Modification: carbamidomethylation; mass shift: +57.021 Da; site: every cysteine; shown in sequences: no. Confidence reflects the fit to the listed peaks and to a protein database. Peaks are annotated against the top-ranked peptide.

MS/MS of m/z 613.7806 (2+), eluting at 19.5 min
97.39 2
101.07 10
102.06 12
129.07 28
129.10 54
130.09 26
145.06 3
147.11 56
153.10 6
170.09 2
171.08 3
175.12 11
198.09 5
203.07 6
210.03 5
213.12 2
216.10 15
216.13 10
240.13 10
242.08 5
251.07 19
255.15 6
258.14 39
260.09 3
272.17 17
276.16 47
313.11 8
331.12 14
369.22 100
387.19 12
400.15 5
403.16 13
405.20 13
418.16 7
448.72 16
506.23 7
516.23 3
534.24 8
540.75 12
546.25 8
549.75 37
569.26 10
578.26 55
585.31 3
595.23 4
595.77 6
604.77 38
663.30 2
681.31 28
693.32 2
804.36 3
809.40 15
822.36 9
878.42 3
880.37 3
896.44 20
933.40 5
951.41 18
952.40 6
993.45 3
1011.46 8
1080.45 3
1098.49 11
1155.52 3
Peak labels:
- 147.11: y1
- 129.10: y1-H2O
- 276.16: y2
- 258.14: y2-H2O
- 604.77: prec-H2O 2+
- 681.31: y5
- 130.09: y1-NH3
- 951.41: b8
- 405.20: y3
- 102.06: Imm-E
- 387.19: y3-H2O
- 822.36: b7
- 534.24: y4
- 546.25: b5
- 933.40: b8-H2O
- 516.23: y4-H2O
- 1080.45: b9
- 804.36: b7-H2O
- 693.32: b6
- 663.30: y5-H2O
First choice: SSKENFEEEK 0.95
PTMs: none | Elemental formula: C51H79N13O22 | Calculated monoisotopic mass: 1225.5463 Da | Precursor mass error: +0.3 ppm | Observed mass: 1225.547 Da | Residues the ladder does not order: S1-N5

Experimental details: Digestion was done with trypsin. The instrument in this experiment was Q Exactive; ions were fragmented by HCD.